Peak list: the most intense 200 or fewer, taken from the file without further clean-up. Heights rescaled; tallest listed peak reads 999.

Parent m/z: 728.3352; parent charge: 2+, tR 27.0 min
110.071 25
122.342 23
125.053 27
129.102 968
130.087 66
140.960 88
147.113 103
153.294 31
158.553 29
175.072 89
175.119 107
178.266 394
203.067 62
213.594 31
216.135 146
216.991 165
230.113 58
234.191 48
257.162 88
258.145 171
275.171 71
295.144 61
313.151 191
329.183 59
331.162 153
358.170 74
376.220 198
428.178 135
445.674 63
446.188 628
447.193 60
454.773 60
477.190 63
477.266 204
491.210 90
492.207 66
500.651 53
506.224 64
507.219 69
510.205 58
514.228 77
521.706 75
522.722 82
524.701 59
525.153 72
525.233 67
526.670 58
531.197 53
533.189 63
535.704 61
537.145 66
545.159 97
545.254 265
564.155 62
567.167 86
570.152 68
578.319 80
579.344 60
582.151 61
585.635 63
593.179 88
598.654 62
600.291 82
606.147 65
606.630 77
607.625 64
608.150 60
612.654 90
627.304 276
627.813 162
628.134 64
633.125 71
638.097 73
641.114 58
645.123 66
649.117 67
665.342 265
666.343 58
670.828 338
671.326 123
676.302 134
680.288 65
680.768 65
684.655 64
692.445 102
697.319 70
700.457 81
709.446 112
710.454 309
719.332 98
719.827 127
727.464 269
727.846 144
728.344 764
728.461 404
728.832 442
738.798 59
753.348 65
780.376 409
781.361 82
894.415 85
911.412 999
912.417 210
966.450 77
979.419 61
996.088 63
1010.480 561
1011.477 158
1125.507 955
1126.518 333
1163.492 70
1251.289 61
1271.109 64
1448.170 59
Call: DSKDVMDSTTTQK (99%)
Calculated monoisotopic mass: 1454.6559 Da; Mass error: -0.0 ppm; Share of listed intensity explained: 54%; Backbone bonds with an ion: 12 of 12; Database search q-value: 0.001; Protein's organism: Homo sapiens; Precursor neutral mass: 1454.656 Da; Residues the ladder does not order: none
Fragment matches: 911.412 = y8; 129.102 = y1-H2O; 1125.507 = y10; 446.188 = b4; 1010.480 = y9; 780.376 = y7; 670.828 = y12²⁺; 1126.518 = y10 M+1; 627.304 = y11²⁺; 545.254 = b5; 665.342 = y6; 912.417 = y8 M+1; 477.266 = y4; 376.220 = y3; 313.151 = b3-H2O; 258.145 = y2-NH3; 1011.477 = y9 M+1; 331.162 = b3; 216.135 = SK internal; 428.178 = b4-H2O; 676.302 = b6; 719.827 = parent-NH3²⁺; 671.326 = y12²⁺ M+1; 147.113 = y1; 719.332 = parent-H2O²⁺; 175.072 = a2; 257.162 = y2-H2O; 578.319 = y5; 275.171 = y2; 1163.492 = b11-H2O; 130.087 = y1-NH3; 203.067 = b2; 979.419 = b9; 447.193 = b4 M+1; 230.113 = TQ internal; 666.343 = y6 M+1

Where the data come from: Material from Homo sapiens was analysed. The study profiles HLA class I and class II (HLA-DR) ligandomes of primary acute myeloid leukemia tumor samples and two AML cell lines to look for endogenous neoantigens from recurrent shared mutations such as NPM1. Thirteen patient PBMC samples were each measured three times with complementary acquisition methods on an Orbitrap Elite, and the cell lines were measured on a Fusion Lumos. Proteolytic digestion was not part of the sample preparation. Fragmentation = HCD.